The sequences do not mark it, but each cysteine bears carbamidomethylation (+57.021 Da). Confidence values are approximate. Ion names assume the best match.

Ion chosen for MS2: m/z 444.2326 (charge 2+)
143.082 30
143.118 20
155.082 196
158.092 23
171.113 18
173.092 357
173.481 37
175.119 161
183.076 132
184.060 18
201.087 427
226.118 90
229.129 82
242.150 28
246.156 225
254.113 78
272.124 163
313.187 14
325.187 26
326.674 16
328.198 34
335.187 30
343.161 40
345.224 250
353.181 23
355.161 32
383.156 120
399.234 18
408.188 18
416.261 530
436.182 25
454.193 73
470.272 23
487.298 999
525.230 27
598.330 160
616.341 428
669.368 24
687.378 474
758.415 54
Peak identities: 175.119 y1 +R, 246.156 y2 +A, 345.224 y3 +V, 416.261 y4 +A, 487.298 y5 +A, 616.341 y6 +E, 687.378 y7 +A, 758.415 y8 +A, 201.087 b2 +EA, 272.124 b3 +A, 158.092 y1-17, 229.129 y2-17, 328.198 y3-17, 399.234 y4-17, 470.272 y5-17, 598.330 y6-18, 669.368 y7-18, 335.187 y7-18^2, 183.076 b2-18, 254.113 b3-18, 383.156 b4-18, 454.193 b5-18, 525.230 b6-18, 173.092 a2, 143.082 internal-AA, 143.118 internal-AV-28, 171.113 internal-AV, 242.150 internal-AAV, 313.187 internal-AAVA, 343.161 internal-AAEA
Peptide: EAAEAAVAR
Est. probability: 99%
Modifications: none | Chemical formula: C36H62N12O14 | Calculated monoisotopic mass: 886.4508 Da | Precursor mass error: -0.2 ppm | Explained intensity: 91% | Bond coverage: 8 of 8 | Protein match: Gbp1p (GBP1, Q39568) | Protein positions: 194-202 | Neutral mass: 886.451 Da | Order taken from the database: none

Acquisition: The sample was taken from Chlamydomonas reinhardtii. The sample: material: soluble secretome of mating gametes; extract: SDS-PAGE gel slice, tryptic digest. Peptides were produced with trypsin as the protease. The instrument was Orbitrap Fusion, and the fragmentation method was HCD.